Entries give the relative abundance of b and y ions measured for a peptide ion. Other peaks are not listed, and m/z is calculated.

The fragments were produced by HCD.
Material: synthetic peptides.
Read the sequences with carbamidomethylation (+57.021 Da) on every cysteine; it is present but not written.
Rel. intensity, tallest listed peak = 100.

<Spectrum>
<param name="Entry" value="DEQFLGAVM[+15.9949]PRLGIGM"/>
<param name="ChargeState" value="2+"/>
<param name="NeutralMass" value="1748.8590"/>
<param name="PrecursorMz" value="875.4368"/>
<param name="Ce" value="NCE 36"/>
<peaks>
  <p moz="150.058" y="5" annotation="y1"/>
  <p moz="207.080" y="5" annotation="y2"/>
  <p moz="245.077" y="42" annotation="b2"/>
  <p moz="373.135" y="100" annotation="b3"/>
  <p moz="490.269" y="1" annotation="y5"/>
  <p moz="520.204" y="36" annotation="b4"/>
  <p moz="633.288" y="5" annotation="b5"/>
  <p moz="646.370" y="2" annotation="y6"/>
  <p moz="690.309" y="3" annotation="b6"/>
  <p moz="743.423" y="57" annotation="y7"/>
  <p moz="761.346" y="6" annotation="b7"/>
  <p moz="860.415" y="2" annotation="b8"/>
  <p moz="890.459" y="31" annotation="y8"/>
  <p moz="989.527" y="21" annotation="y9"/>
  <p moz="1060.564" y="11" annotation="y10"/>
  <p moz="1117.586" y="67" annotation="y11"/>
  <p moz="1230.670" y="21" annotation="y12"/>
  <p moz="1377.738" y="6" annotation="y13"/>
</peaks>
</Spectrum>

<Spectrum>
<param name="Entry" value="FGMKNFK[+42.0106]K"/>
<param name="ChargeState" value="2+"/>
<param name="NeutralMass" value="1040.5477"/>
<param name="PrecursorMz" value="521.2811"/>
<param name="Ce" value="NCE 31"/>
<peaks>
  <p moz="147.113" y="65" annotation="y1"/>
  <p moz="205.097" y="33" annotation="b2"/>
  <p moz="317.218" y="62" annotation="y2"/>
  <p moz="353.716" y="10" annotation="y5^2"/>
  <p moz="419.236" y="35" annotation="y6^2"/>
  <p moz="447.747" y="100" annotation="y7^2"/>
  <p moz="464.287" y="24" annotation="y3"/>
  <p moz="578.330" y="55" annotation="y4"/>
  <p moz="706.425" y="55" annotation="y5"/>
  <p moz="725.344" y="19" annotation="b6"/>
  <p moz="837.465" y="27" annotation="y6"/>
  <p moz="894.487" y="47" annotation="y7"/>
  <p moz="895.449" y="28" annotation="b7"/>
</peaks>
</Spectrum>

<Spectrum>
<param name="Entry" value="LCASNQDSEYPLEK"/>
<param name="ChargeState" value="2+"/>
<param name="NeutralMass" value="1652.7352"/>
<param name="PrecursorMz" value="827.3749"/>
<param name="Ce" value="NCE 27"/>
<peaks>
  <p moz="147.113" y="10" annotation="y1"/>
  <p moz="274.122" y="51" annotation="b2"/>
  <p moz="276.155" y="12" annotation="y2"/>
  <p moz="345.159" y="21" annotation="b3"/>
  <p moz="389.239" y="5" annotation="y3"/>
  <p moz="432.191" y="6" annotation="b4"/>
  <p moz="486.292" y="100" annotation="y4"/>
  <p moz="546.234" y="6" annotation="b5"/>
  <p moz="611.783" y="1" annotation="y10^2"/>
  <p moz="649.356" y="22" annotation="y5"/>
  <p moz="674.293" y="5" annotation="b6"/>
  <p moz="690.818" y="3" annotation="y12^2"/>
  <p moz="770.833" y="14" annotation="y13^2"/>
  <p moz="778.398" y="6" annotation="y6"/>
  <p moz="789.320" y="5" annotation="b7"/>
  <p moz="865.430" y="18" annotation="y7"/>
  <p moz="876.352" y="1" annotation="b8"/>
  <p moz="980.457" y="28" annotation="y8"/>
  <p moz="1005.394" y="5" annotation="b9"/>
  <p moz="1108.516" y="13" annotation="y9"/>
  <p moz="1168.458" y="8" annotation="b10"/>
  <p moz="1222.559" y="16" annotation="y10"/>
  <p moz="1265.510" y="1" annotation="b11"/>
  <p moz="1309.591" y="33" annotation="y11"/>
  <p moz="1378.594" y="1" annotation="b12"/>
  <p moz="1380.628" y="46" annotation="y12"/>
  <p moz="1507.637" y="2" annotation="b13"/>
  <p moz="1540.658" y="1" annotation="y13"/>
</peaks>
</Spectrum>

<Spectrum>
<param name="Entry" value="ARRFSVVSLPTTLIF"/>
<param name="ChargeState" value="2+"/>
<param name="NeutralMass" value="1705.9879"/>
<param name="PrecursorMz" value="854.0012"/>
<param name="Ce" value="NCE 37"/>
<peaks>
  <p moz="166.086" y="12" annotation="y1"/>
  <p moz="228.146" y="3" annotation="b2"/>
  <p moz="279.170" y="18" annotation="y2"/>
  <p moz="384.247" y="3" annotation="b3"/>
  <p moz="408.746" y="5" annotation="b7^2"/>
  <p moz="452.262" y="24" annotation="b8^2"/>
  <p moz="508.804" y="38" annotation="b9^2"/>
  <p moz="557.330" y="21" annotation="b10^2"/>
  <p moz="594.350" y="7" annotation="y5"/>
  <p moz="607.854" y="37" annotation="b11^2"/>
  <p moz="658.378" y="100" annotation="b12^2"/>
  <p moz="691.403" y="3" annotation="y6"/>
  <p moz="714.920" y="63" annotation="b13^2"/>
  <p moz="771.462" y="33" annotation="b14^2"/>
  <p moz="816.484" y="4" annotation="b7"/>
  <p moz="903.516" y="4" annotation="b8"/>
  <p moz="1016.600" y="24" annotation="b9"/>
  <p moz="1428.832" y="4" annotation="b13"/>
</peaks>
</Spectrum>

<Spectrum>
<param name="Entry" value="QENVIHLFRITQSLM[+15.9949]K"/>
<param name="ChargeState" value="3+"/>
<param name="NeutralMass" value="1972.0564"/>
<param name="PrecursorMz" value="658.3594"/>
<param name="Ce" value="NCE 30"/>
<peaks>
  <p moz="147.113" y="46" annotation="y1"/>
  <p moz="258.108" y="35" annotation="b2"/>
  <p moz="294.148" y="38" annotation="y2"/>
  <p moz="372.151" y="15" annotation="b3"/>
  <p moz="471.220" y="8" annotation="b4"/>
  <p moz="494.264" y="8" annotation="y4"/>
  <p moz="570.316" y="19" annotation="y9^2"/>
  <p moz="622.323" y="4" annotation="y5"/>
  <p moz="626.858" y="54" annotation="y10^2"/>
  <p moz="695.387" y="100" annotation="y11^2"/>
  <p moz="723.371" y="8" annotation="y6"/>
  <p moz="740.407" y="8" annotation="b12^2"/>
  <p moz="751.929" y="96" annotation="y12^2"/>
  <p moz="783.923" y="8" annotation="b13^2"/>
  <p moz="801.463" y="23" annotation="y13^2"/>
  <p moz="858.485" y="81" annotation="y14^2"/>
  <p moz="923.006" y="31" annotation="y15^2"/>
</peaks>
</Spectrum>

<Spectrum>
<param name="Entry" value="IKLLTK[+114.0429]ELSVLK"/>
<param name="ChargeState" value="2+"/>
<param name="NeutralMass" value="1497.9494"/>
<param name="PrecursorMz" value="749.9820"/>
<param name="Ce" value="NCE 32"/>
<peaks>
  <p moz="147.113" y="33" annotation="y1"/>
  <p moz="242.186" y="51" annotation="b2"/>
  <p moz="260.197" y="34" annotation="y2"/>
  <p moz="355.270" y="42" annotation="b3"/>
  <p moz="359.265" y="6" annotation="y3"/>
  <p moz="446.297" y="19" annotation="y4"/>
  <p moz="468.354" y="10" annotation="b4"/>
  <p moz="516.308" y="9" annotation="y8^2"/>
  <p moz="559.381" y="18" annotation="y5"/>
  <p moz="570.853" y="4" annotation="b9^2"/>
  <p moz="620.387" y="10" annotation="b10^2"/>
  <p moz="629.392" y="8" annotation="y10^2"/>
  <p moz="688.424" y="23" annotation="y6"/>
  <p moz="693.440" y="61" annotation="y11^2"/>
  <p moz="811.540" y="8" annotation="b6"/>
  <p moz="930.562" y="30" annotation="y7"/>
  <p moz="940.583" y="11" annotation="b7"/>
  <p moz="1031.609" y="74" annotation="y8"/>
  <p moz="1053.667" y="10" annotation="b8"/>
  <p moz="1140.699" y="12" annotation="b9"/>
  <p moz="1144.694" y="77" annotation="y9"/>
  <p moz="1239.767" y="27" annotation="b10"/>
  <p moz="1257.778" y="100" annotation="y10"/>
  <p moz="1352.851" y="7" annotation="b11"/>
</peaks>
</Spectrum>

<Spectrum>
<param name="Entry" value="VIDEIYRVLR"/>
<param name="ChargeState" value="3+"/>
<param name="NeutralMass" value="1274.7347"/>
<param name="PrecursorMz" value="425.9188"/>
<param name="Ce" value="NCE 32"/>
<peaks>
  <p moz="175.119" y="12" annotation="y1"/>
  <p moz="213.160" y="4" annotation="b2"/>
  <p moz="288.203" y="2" annotation="y2"/>
  <p moz="353.722" y="2" annotation="y5^2"/>
  <p moz="387.271" y="3" annotation="y3"/>
  <p moz="410.264" y="12" annotation="y6^2"/>
  <p moz="474.785" y="39" annotation="y7^2"/>
  <p moz="532.298" y="100" annotation="y8^2"/>
  <p moz="588.840" y="54" annotation="y9^2"/>
  <p moz="889.478" y="4" annotation="b7"/>
</peaks>
</Spectrum>

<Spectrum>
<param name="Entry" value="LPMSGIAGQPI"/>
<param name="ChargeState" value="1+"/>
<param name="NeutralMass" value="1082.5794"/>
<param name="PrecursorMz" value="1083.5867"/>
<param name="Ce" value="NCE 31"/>
<peaks>
  <p moz="132.102" y="5" annotation="y1"/>
  <p moz="211.144" y="14" annotation="b2"/>
  <p moz="229.155" y="42" annotation="y2"/>
  <p moz="342.185" y="9" annotation="b3"/>
  <p moz="429.217" y="14" annotation="b4"/>
  <p moz="486.238" y="90" annotation="b5"/>
  <p moz="599.322" y="59" annotation="b6"/>
  <p moz="670.359" y="41" annotation="b7"/>
  <p moz="727.381" y="24" annotation="b8"/>
  <p moz="855.439" y="100" annotation="b9"/>
  <p moz="970.503" y="7" annotation="y10"/>
</peaks>
</Spectrum>

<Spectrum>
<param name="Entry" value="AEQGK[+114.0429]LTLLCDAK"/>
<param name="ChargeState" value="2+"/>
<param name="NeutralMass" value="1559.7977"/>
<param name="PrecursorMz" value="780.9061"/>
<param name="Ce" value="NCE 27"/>
<peaks>
  <p moz="147.113" y="29" annotation="y1"/>
  <p moz="201.087" y="29" annotation="b2"/>
  <p moz="218.150" y="27" annotation="y2"/>
  <p moz="329.146" y="18" annotation="b3"/>
  <p moz="333.177" y="23" annotation="y3"/>
  <p moz="493.208" y="51" annotation="y4"/>
  <p moz="606.292" y="42" annotation="y5"/>
  <p moz="616.837" y="16" annotation="y10^2"/>
  <p moz="628.305" y="30" annotation="b5"/>
  <p moz="680.866" y="54" annotation="y11^2"/>
  <p moz="719.376" y="53" annotation="y6"/>
  <p moz="741.389" y="37" annotation="b6"/>
  <p moz="745.388" y="16" annotation="y12^2"/>
  <p moz="820.423" y="99" annotation="y7"/>
  <p moz="842.437" y="12" annotation="b7"/>
  <p moz="933.507" y="100" annotation="y8"/>
  <p moz="955.521" y="17" annotation="b8"/>
  <p moz="1068.605" y="25" annotation="b9"/>
  <p moz="1175.645" y="28" annotation="y9"/>
  <p moz="1232.667" y="75" annotation="y10"/>
  <p moz="1343.662" y="14" annotation="b11"/>
</peaks>
</Spectrum>